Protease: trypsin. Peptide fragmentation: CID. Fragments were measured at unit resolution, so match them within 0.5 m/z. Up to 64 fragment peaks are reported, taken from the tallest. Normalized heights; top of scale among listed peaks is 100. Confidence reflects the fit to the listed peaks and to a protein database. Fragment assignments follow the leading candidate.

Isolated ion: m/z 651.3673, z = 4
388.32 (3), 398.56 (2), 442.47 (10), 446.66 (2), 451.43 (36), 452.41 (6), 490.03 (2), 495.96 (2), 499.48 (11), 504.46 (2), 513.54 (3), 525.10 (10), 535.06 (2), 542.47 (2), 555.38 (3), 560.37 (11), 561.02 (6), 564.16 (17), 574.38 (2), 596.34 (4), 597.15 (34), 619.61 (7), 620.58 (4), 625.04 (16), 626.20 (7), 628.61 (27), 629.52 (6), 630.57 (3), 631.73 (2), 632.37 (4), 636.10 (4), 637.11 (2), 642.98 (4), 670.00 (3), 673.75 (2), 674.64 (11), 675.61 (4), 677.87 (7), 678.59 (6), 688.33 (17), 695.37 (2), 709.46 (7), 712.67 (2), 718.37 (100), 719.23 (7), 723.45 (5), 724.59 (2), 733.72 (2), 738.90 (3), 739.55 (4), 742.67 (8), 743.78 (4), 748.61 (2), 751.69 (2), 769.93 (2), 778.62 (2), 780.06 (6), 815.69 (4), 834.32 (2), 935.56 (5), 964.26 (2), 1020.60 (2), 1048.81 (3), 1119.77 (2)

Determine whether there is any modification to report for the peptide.
Yes. What should be reported: a TMTpro tag on the N-terminus, a TMTpro tag on K13 and a TMTpro tag on K14.

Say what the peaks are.
451.43 is y1 +K[TMTpro], 442.47 is y2++ +K[TMTpro], 499.48 is y3++ +N, 564.16 is y4++ +E, 628.61 is y5++ +E, 742.67 is y7++ +EV, 709.46 is b3 +[TMTpro]-WSM, 935.56 is b5 +PE, 525.10 is b6++ +L, 625.04 is b8++ +AE, 674.64 is b9++ +V, 560.37 is b7++ or b2-H2O, 452.41 is y1 isotope

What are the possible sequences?
1. [TMTpro]-WSMPELAEVEENK[TMTpro]K[TMTpro] [99%]

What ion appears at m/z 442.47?
The signal at m/z 442.47 corresponds to y2++, namely the last 2 residues (KK), charge 2+.

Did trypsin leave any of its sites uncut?
1 altogether: after K13.

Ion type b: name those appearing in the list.
b3, b5, b6, b8 and b9.

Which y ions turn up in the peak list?
y1, y2, y3, y4, y5 and y7.